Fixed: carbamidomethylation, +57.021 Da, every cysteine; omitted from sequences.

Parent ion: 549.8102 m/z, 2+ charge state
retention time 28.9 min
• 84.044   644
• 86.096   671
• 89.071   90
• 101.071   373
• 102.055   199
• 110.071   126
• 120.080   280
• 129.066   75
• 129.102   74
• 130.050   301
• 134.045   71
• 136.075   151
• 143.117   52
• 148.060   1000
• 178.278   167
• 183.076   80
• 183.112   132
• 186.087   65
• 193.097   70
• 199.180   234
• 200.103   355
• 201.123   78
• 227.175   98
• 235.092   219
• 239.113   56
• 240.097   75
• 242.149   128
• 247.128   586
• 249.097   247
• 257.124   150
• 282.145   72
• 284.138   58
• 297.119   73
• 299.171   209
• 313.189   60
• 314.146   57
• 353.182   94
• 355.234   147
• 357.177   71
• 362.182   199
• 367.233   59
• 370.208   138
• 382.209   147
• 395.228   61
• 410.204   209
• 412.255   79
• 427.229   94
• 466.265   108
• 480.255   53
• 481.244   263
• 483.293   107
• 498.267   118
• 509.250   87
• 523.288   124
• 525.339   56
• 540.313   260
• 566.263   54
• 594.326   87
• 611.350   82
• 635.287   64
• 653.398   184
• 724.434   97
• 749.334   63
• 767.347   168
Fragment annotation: Imm-E-H2O (84.04) | Imm-L/I (86.10) | Imm-Q (101.07) | Imm-E (102.06) | y1-H2O+ (130.05) | y1+ (148.06) | a2+ (199.18) | b2+ (227.18) | GLA internal (242.15) | y2+ (247.13) | QGL internal (299.17) | LAQ internal (313.19) | QQG internal (314.15) | b3+ (355.23) | y3-H2O+ (357.18) | LQQ internal (370.21) | LAQV internal (412.26) | LQQG internal (427.23) | b4-NH3+ (466.27) | b4+ (483.29) | b5-NH3+ (523.29) | b5+ (540.31) | b6+ (653.40) | b7+ (724.43)
Best match: LLQQGLAQVE
Confidence: 99%
Next best: nothing close
Error: -2.0 ppm
Cleavages seen: 8 of 9
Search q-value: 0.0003
Source protein: Neurosecretory protein VGF (VGF, O15240)
Protein positions: 296-305
Peptide ends: one end was not made by the enzyme
Residues the ladder does not order: none

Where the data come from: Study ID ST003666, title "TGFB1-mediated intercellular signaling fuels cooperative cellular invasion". Origin (species): Homo sapiens. Proteins were proteolysed with trypsin. Data were collected with HCD fragmentation on Thermo Orbitrap Fusion Lumos Tribrid.